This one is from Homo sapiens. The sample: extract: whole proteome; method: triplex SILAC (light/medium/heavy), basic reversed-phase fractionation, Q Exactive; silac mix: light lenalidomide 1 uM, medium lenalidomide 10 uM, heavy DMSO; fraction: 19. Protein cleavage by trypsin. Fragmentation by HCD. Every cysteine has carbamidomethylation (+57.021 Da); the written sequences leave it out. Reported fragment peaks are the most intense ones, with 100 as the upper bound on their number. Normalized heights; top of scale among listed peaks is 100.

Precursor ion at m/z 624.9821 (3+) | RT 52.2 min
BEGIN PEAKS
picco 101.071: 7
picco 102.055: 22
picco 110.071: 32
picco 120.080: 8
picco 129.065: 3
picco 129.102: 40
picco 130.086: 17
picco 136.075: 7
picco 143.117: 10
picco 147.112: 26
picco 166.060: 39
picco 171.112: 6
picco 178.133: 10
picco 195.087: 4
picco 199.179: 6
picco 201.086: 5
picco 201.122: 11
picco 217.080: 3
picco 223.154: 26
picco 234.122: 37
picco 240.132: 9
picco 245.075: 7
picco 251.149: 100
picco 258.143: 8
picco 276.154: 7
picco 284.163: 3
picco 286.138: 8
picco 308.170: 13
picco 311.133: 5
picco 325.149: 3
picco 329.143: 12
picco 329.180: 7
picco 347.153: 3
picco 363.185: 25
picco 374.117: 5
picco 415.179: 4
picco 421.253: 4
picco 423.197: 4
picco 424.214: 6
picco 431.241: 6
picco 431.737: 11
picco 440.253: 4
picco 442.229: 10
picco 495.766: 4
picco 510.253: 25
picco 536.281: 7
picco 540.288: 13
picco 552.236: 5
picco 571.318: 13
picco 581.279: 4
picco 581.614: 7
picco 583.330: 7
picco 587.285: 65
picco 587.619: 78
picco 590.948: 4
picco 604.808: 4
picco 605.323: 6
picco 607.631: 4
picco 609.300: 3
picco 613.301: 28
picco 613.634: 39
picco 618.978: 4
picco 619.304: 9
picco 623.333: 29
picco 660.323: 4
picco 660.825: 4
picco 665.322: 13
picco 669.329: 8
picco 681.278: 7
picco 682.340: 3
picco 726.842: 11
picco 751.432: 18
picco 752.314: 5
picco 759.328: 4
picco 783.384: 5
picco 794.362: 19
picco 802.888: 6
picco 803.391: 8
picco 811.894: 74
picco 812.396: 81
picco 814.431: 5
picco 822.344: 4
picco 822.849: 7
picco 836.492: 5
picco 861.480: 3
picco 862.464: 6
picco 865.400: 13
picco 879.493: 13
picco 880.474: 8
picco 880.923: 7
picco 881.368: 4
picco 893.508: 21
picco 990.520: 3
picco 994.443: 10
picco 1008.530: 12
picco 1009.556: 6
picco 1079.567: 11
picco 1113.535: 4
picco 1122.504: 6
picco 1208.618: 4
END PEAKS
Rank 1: LHGLDEEAEQKLFSEK
Confidence: 0.99
PTMs: none | Chemical formula: C82H129N21O29 | Calculated monoisotopic mass: 1871.9265 Da | Explained intensity: 74% | Protein: DNA replication licensing factor MCM4 (MCM4, P33991) | Residues: 429-444 | Measured neutral mass: 1871.924 Da | Order not shown by the fragments: none
What each peak is: 101.071 Imm-Q; 102.055 Imm-E; 110.071 Imm-H; 120.080 Imm-F; 129.102 y1-H2O; 130.086 y1-NH3; 143.117 int GL-CO; 147.112 y1; 171.112 int GL; 195.087 int HG; 201.086 int EA; 217.080 int SE; 223.154 a2; 245.075 int DE; 251.149 b2; 258.143 y2-H2O; 276.154 y2; 286.138 int GLD; 308.170 b3; 311.133 int AEQ-H2O; 329.143 int AEQ; 363.185 y3; 374.117 int DEE; 415.179 int GLDE; 421.253 b4; 423.197 int HGLD; 431.241 y7-H2O(2+); 431.737 y7-NH3(2+); 495.766 y8-H2O(2+); 510.253 y4; 536.281 b5; 540.288 y9(2+); 587.285 y15(3+); 587.619 y15(3+) iso1; 604.808 y10(2+); 605.323 y5-H2O; 618.978 precursor-H2O(3+); 619.304 precursor-NH3(3+); 623.333 y5; 660.323 y11-H2O(2+); 660.825 y11-H2O(2+) iso1; 665.322 b6; 669.329 y11(2+); 682.340 b12(2+); 726.842 y12(2+); 751.432 y6; 783.384 y13(2+); 794.362 b7; 802.888 y14-H2O(2+); 803.391 y14-H2O(2+) iso1; 811.894 y14(2+); 812.396 y14(2+) iso1; 861.480 y7-H2O; 862.464 y7-NH3; 865.400 b8; 879.493 y7; 990.520 y8-H2O; 994.443 b9; 1008.530 y8; 1079.567 y9; 1122.504 b10; 1208.618 y10